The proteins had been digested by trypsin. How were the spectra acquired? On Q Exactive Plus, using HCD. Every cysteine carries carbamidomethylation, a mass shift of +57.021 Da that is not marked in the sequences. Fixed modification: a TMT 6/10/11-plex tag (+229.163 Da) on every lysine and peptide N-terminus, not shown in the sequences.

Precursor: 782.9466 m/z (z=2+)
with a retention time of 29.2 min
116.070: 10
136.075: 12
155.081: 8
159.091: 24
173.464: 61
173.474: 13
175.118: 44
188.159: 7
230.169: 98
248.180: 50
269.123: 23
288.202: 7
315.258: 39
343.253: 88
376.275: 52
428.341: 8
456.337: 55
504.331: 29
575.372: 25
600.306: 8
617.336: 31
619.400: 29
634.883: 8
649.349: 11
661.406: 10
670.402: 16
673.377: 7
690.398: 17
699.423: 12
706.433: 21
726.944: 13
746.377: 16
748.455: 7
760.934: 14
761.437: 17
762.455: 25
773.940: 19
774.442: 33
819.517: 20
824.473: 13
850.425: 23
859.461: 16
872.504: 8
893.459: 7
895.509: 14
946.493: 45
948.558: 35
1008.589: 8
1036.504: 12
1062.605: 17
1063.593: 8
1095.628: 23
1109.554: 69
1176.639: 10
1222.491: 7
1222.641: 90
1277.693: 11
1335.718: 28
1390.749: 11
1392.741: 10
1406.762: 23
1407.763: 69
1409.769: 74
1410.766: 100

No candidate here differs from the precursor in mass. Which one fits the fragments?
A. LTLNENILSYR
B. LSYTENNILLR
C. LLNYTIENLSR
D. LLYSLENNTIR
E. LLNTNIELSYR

Answer: D, LLYSLENNTIR.

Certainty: 99%
Annotation:
- 136.075: immonium Y
- 175.118: y1
- 230.169: intact tag
- 288.202: y2
- 315.258: a1
- 343.253: b1
- 428.341: a2
- 456.337: b2
- 600.306: y5-NH3
- 617.336: y5
- 619.400: b3
- 706.433: b4
- 746.377: y6
- 773.940: precursor-H2O++
- 774.442: precursor-H2O++ isotope
- 819.517: b5
- 859.461: y7
- 946.493: y8
- 948.558: b6
- 1062.605: b7
- 1109.554: y9
- 1176.639: b8
- 1222.641: y10
- 1277.693: b9